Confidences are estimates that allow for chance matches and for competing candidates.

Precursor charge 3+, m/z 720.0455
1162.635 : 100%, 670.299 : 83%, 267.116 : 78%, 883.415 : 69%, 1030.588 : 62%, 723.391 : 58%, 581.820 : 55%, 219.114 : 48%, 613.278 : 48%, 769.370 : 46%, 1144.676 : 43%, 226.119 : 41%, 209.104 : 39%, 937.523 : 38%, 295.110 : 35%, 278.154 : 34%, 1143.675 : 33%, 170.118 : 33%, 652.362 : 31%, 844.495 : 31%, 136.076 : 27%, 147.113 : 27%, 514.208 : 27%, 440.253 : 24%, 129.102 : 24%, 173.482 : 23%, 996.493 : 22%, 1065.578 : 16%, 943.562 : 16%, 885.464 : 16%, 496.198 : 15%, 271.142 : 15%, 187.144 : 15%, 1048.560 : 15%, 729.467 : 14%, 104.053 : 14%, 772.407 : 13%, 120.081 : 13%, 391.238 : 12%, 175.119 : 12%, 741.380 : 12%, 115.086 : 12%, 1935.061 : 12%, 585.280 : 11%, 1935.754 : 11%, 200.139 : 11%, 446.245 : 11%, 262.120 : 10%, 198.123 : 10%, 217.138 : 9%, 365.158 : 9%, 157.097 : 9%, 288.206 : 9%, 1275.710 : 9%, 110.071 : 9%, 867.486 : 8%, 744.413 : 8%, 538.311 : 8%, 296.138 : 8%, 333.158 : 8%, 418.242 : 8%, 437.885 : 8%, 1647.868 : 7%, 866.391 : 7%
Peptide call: AHSSMVGVNLPQK(+86.04)AGGFLMK (very likely)
Molecular formula: C95H156N26O27S2; Share of listed intensity explained: 59%; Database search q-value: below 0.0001; Source protein: Phosphoglycerate kinase 1 (Pgk1, P09411); Location: 172-191
Ion assignments:
104.053: immonium M
110.071: immonium H
120.081: immonium F
129.102: y1-H2O
147.113: y1
157.097: internal VG
198.123: internal PQ-CO
209.104: b2
226.119: internal PQ
262.120: internal GGF
271.142: internal GVN
278.154: y2
296.138: b3
333.158: internal AGGF
365.158: b4-H2O
391.238: y3
440.253: internal PQK(+86.04)
496.198: b5-H2O
514.208: b5
538.311: y4
581.820: y10^2
585.280: a6
613.278: b6
670.299: b7
723.391: y7
769.370: b8
866.391: b9-NH3
883.415: b9
937.523: y8
996.493: b10
1048.560: y9-NH3
1065.578: y9
1162.635: y10
1275.710: y11

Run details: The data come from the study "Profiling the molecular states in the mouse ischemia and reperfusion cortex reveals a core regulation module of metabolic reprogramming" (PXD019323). Taxon: Mus musculus. The peptides come from proteins digested with trypsin. Acquisition: HCD on Q Exactive Plus.